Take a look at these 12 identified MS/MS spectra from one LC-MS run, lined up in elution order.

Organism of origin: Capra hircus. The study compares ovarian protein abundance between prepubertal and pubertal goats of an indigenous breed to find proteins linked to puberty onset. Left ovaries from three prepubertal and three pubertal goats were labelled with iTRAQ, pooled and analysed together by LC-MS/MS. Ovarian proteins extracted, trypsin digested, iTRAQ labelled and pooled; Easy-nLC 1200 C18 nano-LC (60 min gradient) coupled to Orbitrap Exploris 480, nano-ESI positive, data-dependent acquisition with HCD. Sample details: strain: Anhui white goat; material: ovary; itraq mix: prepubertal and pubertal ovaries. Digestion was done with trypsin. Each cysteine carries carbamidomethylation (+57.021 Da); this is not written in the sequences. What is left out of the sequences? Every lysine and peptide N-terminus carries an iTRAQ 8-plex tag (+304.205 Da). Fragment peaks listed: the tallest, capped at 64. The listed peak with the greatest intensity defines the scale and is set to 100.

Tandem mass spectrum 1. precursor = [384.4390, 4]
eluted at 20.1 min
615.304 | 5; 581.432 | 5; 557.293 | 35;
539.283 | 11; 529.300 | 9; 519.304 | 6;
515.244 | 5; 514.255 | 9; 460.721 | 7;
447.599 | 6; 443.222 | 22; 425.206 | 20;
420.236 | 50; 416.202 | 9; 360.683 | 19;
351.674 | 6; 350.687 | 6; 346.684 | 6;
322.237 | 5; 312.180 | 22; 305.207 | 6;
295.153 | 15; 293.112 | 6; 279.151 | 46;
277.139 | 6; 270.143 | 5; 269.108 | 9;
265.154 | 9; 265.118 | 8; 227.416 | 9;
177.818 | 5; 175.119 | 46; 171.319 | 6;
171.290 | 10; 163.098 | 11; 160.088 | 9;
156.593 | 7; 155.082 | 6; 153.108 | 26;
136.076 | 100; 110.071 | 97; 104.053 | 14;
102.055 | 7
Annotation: 136.076 immonium Y; 110.071 immonium H; 420.236 b_1; 175.119 y_1; 279.151 b_2²⁺; 557.293 b_2; 312.180 y_2; 443.222 y_3; 425.206 b_4²⁺; 360.683 b_3²⁺; 295.153 y_2-NH3; 104.053 immonium M; 539.283 b_2-H2O; 514.255 y_4; 416.202 b_4-H2O²⁺; 529.300 a_2; 269.108 int MH; 265.118 int YE-CO; 156.593 y_2²⁺; 460.721 b_5²⁺; 102.055 immonium E; 293.112 int YE; 351.674 b_3-H2O²⁺; 615.304 y_5; 270.143 b_2-H2O²⁺
Possible sequences: {"DHYEATAMHR": "99%"}
Explained intensity: 81%

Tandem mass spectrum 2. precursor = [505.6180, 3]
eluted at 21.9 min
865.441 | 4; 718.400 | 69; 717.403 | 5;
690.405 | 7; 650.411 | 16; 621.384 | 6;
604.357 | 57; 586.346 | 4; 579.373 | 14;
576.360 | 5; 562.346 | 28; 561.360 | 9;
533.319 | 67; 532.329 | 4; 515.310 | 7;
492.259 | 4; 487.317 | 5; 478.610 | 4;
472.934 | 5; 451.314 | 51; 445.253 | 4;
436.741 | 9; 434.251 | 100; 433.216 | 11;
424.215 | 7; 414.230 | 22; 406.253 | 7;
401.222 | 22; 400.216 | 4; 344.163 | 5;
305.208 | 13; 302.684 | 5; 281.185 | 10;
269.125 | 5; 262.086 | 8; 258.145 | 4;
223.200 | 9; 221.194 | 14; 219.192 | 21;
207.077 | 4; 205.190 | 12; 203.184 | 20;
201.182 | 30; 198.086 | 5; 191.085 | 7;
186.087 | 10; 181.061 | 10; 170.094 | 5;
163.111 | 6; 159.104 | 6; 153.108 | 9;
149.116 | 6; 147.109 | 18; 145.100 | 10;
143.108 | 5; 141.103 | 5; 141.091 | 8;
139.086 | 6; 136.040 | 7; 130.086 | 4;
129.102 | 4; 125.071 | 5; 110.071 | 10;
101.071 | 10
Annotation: 434.251 b_1; 718.400 b_4; 533.319 b_2; 604.357 b_3; 451.314 y_1; 562.346 y_2-NH3; 650.411 y_3; 579.373 y_2; 305.208 tag ion; 186.087 int AN; 101.071 immonium Q; 561.360 y_2-H2O; 262.086 int NM[+15.9949]; 515.310 b_2-H2O; 406.253 a_1; 690.405 a_4; 576.360 a_3; 865.441 b_5; 586.346 b_3-H2O
Possible sequences: {"EVANM[+15.9949]AQK": "99%"}
Explained intensity: 56%

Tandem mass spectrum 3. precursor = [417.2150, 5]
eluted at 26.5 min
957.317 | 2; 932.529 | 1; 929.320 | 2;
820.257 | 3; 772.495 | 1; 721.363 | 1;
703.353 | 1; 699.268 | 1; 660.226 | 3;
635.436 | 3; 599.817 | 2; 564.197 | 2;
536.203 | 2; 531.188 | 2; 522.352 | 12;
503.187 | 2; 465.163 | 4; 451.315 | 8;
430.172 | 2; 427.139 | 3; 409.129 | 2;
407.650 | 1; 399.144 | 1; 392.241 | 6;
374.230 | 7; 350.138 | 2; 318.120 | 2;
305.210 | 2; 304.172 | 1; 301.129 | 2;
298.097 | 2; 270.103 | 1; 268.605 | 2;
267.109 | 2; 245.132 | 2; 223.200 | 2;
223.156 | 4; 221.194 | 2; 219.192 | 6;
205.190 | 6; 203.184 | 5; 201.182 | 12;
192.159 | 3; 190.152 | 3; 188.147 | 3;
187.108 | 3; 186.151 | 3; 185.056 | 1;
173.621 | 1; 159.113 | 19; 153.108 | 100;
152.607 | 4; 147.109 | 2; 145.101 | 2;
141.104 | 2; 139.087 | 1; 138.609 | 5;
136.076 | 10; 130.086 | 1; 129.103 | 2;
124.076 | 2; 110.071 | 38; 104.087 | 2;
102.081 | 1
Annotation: 110.071 immonium H; 522.352 y_2; 136.076 immonium Y; 451.315 y_1; 392.241 b_1; 635.436 y_3; 427.139 int HEC; 305.210 tag ion; 409.129 int HEC-H2O; 599.817 y_7²⁺; 430.172 int YHE; 564.197 int HECH; 721.363 b_4; 703.353 b_4-H2O; 772.495 y_4; 932.529 y_5
Possible sequences: {"SVDDYHECHLAK": "99%"}
Explained intensity: 28%

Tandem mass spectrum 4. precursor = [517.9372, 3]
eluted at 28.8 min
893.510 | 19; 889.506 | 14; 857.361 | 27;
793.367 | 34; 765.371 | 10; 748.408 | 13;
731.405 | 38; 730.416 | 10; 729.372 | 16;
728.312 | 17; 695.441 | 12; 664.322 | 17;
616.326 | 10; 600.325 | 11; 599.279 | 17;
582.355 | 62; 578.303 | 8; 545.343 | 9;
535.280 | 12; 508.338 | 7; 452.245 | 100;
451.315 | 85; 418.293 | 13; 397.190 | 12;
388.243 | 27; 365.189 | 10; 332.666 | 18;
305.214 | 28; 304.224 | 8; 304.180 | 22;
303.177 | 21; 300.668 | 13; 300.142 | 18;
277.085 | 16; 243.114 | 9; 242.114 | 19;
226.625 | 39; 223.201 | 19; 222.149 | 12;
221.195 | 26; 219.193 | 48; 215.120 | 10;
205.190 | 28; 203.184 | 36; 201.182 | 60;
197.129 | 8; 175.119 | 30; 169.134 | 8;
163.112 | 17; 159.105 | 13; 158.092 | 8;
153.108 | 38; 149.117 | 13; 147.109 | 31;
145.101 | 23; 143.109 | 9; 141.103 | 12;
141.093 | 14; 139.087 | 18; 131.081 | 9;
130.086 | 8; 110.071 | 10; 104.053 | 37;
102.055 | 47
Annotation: 452.245 b_1; 451.315 y_1; 582.355 y_2; 102.055 immonium E; 104.053 immonium M; 793.367 b_4-CH4SO; 857.361 b_4; 599.279 b_2; 664.322 b_3-CH4SO; 695.441 y_3; 535.280 b_2-CH4SO
Possible sequences: {"M[+15.9949]M[+15.9949]EEIMK": "99%"}
Explained intensity: 32%

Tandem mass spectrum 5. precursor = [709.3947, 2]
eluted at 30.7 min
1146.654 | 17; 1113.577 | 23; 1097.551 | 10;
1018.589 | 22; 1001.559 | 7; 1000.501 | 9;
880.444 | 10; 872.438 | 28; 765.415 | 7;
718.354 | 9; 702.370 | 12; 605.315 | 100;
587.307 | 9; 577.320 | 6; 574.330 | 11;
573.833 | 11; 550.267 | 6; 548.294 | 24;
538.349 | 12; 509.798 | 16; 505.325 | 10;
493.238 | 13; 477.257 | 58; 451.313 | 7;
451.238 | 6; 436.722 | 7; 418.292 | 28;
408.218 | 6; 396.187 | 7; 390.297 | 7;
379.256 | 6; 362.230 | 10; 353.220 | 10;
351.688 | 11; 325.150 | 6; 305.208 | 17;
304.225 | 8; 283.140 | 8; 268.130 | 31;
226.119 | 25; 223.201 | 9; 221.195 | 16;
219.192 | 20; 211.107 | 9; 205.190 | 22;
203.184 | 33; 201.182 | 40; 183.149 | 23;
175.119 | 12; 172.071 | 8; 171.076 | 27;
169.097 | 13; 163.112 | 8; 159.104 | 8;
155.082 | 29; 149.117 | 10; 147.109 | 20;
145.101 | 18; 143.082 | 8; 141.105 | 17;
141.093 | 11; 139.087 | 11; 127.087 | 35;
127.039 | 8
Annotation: 418.292 b_1; 538.349 y_2; 880.444 b_5; 505.325 b_2; 1000.501 y_6; 451.313 y_1; 765.415 b_4; 390.297 a_1
Possible sequences: {"LSMEDSK": "90%"}
Explained intensity: 9%

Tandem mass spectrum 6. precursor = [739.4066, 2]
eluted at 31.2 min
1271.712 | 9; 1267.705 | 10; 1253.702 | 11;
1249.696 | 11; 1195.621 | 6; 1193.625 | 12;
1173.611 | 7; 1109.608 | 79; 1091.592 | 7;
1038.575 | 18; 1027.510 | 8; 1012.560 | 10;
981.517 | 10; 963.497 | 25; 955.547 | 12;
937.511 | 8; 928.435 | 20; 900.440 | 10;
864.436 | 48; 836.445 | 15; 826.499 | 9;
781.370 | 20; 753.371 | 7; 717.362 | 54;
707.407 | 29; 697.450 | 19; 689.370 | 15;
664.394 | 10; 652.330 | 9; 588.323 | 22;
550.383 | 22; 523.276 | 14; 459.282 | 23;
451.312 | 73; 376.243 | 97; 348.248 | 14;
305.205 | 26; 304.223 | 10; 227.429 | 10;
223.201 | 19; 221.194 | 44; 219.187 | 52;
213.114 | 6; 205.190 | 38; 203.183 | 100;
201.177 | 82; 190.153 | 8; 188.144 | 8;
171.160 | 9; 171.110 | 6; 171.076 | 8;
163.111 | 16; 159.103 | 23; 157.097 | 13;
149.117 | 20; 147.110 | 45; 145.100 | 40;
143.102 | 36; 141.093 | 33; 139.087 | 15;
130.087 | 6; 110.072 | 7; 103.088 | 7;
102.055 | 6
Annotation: 376.243 b_1; 451.312 y_1; 864.436 b_5-CH4SO; 707.407 precursor-CH4SO²⁺; 459.282 b_2-CH4SO; 550.383 y_2; 588.323 b_3-CH4SO; 781.370 b_4; 928.435 b_5; 697.450 y_3; 1038.575 y_6-CH4SO; 523.276 b_2; 955.547 y_5; 900.440 a_5; 652.330 b_3; 826.499 y_4; 937.511 y_5-H2O; 1027.510 b_6; 753.371 a_4; 102.055 immonium E
Possible sequences: {"AM[+15.9949]EEFVK": "99%"}
Explained intensity: 32%

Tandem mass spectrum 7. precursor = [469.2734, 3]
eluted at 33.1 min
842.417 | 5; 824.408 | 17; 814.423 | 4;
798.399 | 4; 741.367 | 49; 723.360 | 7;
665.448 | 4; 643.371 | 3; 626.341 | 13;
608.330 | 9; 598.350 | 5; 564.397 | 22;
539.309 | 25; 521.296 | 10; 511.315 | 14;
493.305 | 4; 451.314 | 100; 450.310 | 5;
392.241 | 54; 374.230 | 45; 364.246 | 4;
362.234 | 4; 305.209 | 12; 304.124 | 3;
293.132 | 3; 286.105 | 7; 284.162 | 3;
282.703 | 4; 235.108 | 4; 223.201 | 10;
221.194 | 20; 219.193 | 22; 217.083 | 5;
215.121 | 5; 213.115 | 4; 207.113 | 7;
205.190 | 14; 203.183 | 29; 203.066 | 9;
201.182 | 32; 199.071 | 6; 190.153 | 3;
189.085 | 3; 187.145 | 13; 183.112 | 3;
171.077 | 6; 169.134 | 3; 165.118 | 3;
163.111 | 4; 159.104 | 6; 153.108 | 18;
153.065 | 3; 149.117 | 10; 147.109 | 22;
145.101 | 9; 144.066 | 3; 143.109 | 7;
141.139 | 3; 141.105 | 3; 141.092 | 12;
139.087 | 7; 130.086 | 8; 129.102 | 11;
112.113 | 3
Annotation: 451.314 y_1; 392.241 b_1; 741.367 b_4; 539.309 b_2; 564.397 y_2; 824.408 b_5-H2O; 511.315 a_2; 626.341 b_3; 305.209 tag ion; 521.296 b_2-H2O; 203.066 int SD; 608.330 b_3-H2O; 207.113 int FS-CO; 723.360 b_4-H2O; 842.417 b_5; 598.350 a_3; 282.703 y_2²⁺; 235.108 int FS; 665.448 y_3; 814.423 a_5; 364.246 a_1
Possible sequences: {"SFSDTLK": "98%"}
Explained intensity: 49%

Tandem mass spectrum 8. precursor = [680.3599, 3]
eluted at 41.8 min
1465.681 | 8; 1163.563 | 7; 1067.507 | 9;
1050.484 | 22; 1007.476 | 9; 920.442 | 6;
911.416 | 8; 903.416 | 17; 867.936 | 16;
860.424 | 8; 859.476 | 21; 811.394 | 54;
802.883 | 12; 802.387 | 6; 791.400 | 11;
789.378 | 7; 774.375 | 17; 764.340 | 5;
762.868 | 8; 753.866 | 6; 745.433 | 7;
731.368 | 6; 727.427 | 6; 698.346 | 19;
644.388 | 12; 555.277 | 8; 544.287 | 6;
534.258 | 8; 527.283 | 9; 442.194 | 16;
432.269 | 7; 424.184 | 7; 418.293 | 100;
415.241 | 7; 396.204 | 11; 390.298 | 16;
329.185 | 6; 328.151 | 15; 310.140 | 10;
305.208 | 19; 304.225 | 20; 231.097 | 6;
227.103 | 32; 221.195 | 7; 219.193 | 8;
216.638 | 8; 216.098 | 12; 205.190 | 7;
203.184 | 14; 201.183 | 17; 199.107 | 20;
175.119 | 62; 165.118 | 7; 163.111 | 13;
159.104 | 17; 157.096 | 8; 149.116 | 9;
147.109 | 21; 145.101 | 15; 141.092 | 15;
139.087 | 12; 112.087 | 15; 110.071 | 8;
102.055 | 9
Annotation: 418.293 b_1; 175.119 y_1; 811.394 y_13²⁺; 227.103 int PE; 1050.484 y_8-NH3; 859.476 b_5; 199.107 int PE-CO; 698.346 y_11²⁺; 903.416 y_7-NH3; 774.375 y_6-NH3; 390.298 a_1; 442.194 int PETN; 112.087 immonium R-NH3; 328.151 int PET; 644.388 b_3; 216.098 int TN; 802.883 y_13-NH3²⁺; 396.204 y_6²⁺; 791.400 y_6; 310.140 int PET-H2O; 102.055 immonium E; 1067.507 y_8; 216.638 y_3²⁺; 534.258 y_8²⁺; 555.277 int PETNL; 762.868 y_12²⁺; 415.241 y_3-NH3; 432.269 y_3; 1163.563 y_9-NH3; 745.433 b_4; 544.287 y_4-NH3; 920.442 y_7; 753.866 y_12-H2O²⁺; 802.387 y_13-H2O²⁺; 231.097 int ET; 727.427 b_4-H2O
Possible sequences: {"LPETNLFETEETRR": "99%"}
Explained intensity: 66%

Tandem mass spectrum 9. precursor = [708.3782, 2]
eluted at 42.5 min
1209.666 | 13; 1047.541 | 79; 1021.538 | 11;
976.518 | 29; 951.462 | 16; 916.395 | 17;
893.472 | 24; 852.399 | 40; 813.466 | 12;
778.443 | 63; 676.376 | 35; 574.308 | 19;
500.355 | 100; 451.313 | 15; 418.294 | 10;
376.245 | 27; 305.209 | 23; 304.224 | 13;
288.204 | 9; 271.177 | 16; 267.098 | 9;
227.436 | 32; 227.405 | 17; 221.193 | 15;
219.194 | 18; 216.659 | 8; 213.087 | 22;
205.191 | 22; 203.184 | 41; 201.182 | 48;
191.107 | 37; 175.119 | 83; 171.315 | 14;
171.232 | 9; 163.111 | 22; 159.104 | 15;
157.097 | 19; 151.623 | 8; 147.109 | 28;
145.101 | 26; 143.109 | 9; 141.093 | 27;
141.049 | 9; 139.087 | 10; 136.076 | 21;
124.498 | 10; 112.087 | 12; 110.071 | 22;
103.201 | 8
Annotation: 500.355 y_4; 175.119 y_1; 778.443 y_6; 852.399 b_5-CH4SO; 676.376 precursor-CH4SO²⁺; 376.245 b_1; 893.472 y_7; 305.209 tag ion; 136.076 immonium Y; 916.395 b_5; 271.177 y_2-NH3; 112.087 immonium R-NH3; 288.204 y_2
Possible sequences: {"AM[+15.9949]DYDVLLR": "99%"}
Explained intensity: 39%

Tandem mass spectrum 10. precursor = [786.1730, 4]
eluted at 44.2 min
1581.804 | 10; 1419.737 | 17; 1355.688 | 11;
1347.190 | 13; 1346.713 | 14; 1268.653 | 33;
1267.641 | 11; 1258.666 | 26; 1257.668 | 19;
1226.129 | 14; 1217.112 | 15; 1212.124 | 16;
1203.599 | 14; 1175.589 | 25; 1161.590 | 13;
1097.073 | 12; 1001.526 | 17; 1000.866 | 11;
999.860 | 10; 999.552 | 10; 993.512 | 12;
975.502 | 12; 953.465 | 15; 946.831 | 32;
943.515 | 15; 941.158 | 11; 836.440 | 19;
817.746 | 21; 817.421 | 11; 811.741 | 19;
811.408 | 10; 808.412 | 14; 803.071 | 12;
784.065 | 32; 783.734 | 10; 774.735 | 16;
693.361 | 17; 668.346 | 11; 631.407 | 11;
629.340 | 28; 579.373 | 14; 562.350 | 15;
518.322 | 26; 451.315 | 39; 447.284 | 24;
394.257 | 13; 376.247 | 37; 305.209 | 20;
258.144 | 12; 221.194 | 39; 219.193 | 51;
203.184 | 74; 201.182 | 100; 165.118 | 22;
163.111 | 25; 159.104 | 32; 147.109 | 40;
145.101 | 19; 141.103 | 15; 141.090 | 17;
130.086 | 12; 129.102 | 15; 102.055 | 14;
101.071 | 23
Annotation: 451.315 y_1; 376.247 b_1; 629.340 b_9²⁺; 518.322 b_3; 1258.666 b_9 13C; 447.284 b_2; 101.071 immonium Q; 305.209 tag ion; 1257.668 b_9; 836.440 b_13-NH3²⁺; 693.361 b_11²⁺; 1001.526 b_16²⁺; 562.350 y_2-NH3; 1217.112 b_20-NH3²⁺; 102.055 immonium E; 579.373 y_2; 394.257 b_5²⁺; 817.421 b_20³⁺; 631.407 b_4; 783.734 b_19³⁺
Possible sequences: {"AAALRPEEDGAFRPSEAFETLQK": "99%"}
Explained intensity: 30%

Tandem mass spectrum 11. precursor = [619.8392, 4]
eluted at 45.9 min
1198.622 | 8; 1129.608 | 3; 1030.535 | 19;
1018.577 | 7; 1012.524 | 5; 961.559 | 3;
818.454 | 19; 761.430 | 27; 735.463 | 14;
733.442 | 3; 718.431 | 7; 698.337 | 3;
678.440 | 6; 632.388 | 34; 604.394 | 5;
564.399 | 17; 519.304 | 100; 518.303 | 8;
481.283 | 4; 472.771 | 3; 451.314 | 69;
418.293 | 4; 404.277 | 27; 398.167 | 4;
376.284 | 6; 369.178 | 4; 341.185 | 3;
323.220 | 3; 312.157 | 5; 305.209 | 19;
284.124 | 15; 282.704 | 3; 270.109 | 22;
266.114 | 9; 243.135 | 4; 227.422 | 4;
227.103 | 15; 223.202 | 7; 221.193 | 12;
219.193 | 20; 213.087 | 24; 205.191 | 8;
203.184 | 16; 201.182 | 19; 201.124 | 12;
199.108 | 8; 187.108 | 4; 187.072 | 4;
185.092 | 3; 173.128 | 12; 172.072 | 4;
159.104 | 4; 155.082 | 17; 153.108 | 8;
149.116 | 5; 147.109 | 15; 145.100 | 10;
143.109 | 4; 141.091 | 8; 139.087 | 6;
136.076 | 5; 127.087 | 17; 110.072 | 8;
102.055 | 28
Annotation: 519.304 b_2; 451.314 y_1; 632.388 b_3; 102.055 immonium E; 761.430 b_4; 404.277 b_1; 213.087 int PD; 270.109 int GPD; 1030.535 b_7; 305.209 tag ion; 818.454 b_5; 127.087 int GP-CO; 564.399 y_2; 155.082 int GP; 284.124 int EGP; 227.103 int PE; 735.463 y_4; 201.124 int SL; 173.128 int SL-CO; 266.114 int EGP-H2O; 1198.622 b_9-H2O; 199.108 int PE-CO; 1018.577 y_7; 718.431 y_4-NH3; 376.284 a_1; 678.440 y_3; 604.394 a_3; 1012.524 b_7-H2O; 187.072 int EG; 398.167 int PEGN; 187.108 int VS; 172.072 int GN; 481.283 y_6²⁺; 369.178 int GPDV; 243.135 int IE; 961.559 y_6; 282.704 y_2²⁺; 185.092 int PD-CO; 1129.608 b_8; 472.771 y_6-NH3²⁺
Possible sequences: {"VDIEGPDVSLEGPEGNLK": "99%"}
Explained intensity: 77%

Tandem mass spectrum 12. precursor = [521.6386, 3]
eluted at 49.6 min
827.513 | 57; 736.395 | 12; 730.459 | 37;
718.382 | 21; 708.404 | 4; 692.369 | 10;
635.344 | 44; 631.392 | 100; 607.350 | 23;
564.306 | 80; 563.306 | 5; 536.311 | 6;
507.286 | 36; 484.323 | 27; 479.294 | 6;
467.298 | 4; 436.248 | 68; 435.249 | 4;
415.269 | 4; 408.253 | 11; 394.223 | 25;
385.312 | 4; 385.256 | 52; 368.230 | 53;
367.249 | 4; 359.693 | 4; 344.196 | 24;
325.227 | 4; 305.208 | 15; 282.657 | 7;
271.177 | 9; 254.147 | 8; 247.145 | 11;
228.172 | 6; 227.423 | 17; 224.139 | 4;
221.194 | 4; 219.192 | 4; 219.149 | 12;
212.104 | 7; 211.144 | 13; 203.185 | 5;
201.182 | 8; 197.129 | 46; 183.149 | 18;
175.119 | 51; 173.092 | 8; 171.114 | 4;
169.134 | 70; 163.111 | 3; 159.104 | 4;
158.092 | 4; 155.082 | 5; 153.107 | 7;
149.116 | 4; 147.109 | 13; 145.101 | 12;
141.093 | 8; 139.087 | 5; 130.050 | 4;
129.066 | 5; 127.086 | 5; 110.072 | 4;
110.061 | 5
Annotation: 631.392 y_5; 564.306 b_3; 169.134 int PV-CO; 436.248 b_1; 827.513 y_7; 368.230 y_3-NH3; 385.256 y_3; 175.119 y_1; 197.129 int PV; 635.344 b_4; 730.459 y_6; 507.286 b_2; 484.323 y_4; 344.196 int PVF; 607.350 a_4; 718.382 b_5-H2O; 183.149 int PL-CO; 211.144 int PL; 736.395 b_5; 219.149 int VF-CO; 247.145 int VF; 408.253 a_1; 271.177 y_2-NH3; 173.092 int AT; 479.294 a_2; 536.311 a_3; 129.066 int AG; 155.082 int AT-H2O; 158.092 y_1-NH3; 708.404 a_5; 467.298 y_4-NH3
Possible sequences: {"MAGATPVFVPLR": "99%"}
Explained intensity: 80%